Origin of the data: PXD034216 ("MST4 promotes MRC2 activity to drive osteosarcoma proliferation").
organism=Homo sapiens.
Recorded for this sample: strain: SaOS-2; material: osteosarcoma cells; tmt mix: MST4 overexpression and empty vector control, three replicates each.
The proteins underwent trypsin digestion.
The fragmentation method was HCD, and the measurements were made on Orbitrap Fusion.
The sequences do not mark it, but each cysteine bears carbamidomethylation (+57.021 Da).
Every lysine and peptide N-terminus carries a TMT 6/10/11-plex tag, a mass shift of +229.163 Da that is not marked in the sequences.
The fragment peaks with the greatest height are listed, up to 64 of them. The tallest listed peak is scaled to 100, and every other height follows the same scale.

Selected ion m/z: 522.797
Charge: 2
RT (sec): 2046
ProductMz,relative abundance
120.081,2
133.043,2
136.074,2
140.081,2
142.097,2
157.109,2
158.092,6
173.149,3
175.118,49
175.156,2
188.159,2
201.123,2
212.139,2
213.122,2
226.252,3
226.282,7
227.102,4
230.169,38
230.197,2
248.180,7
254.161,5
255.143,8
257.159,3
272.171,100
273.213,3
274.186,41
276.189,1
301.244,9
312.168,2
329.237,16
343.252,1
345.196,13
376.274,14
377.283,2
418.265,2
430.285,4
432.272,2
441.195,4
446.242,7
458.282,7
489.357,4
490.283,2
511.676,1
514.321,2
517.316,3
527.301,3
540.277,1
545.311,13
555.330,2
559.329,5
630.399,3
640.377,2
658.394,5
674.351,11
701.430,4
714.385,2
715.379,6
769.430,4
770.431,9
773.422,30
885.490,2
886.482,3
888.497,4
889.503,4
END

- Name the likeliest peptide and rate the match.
  DLSIDPR
Probability: 0.95

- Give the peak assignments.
  y1-H2O: 157.109
y1-NH3: 158.092
y1: 175.118
internal LS: 201.123
cleaved tag: 230.169
y2-H2O: 254.161
y2-NH3: 255.143
y2: 272.171
b1: 345.196
a2: 430.285
b2: 458.282
a3: 517.316
b3-H2O: 527.301
b3: 545.311
a4: 630.399
b4: 658.394
b5: 773.422

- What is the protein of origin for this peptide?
  WD repeat-containing protein 81 (WDR81, Q562E7), residues 37 to 43.

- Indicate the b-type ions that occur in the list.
  b1, b2, b3, b4 and b5.

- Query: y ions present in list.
  y1 and y2.

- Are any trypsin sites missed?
  None.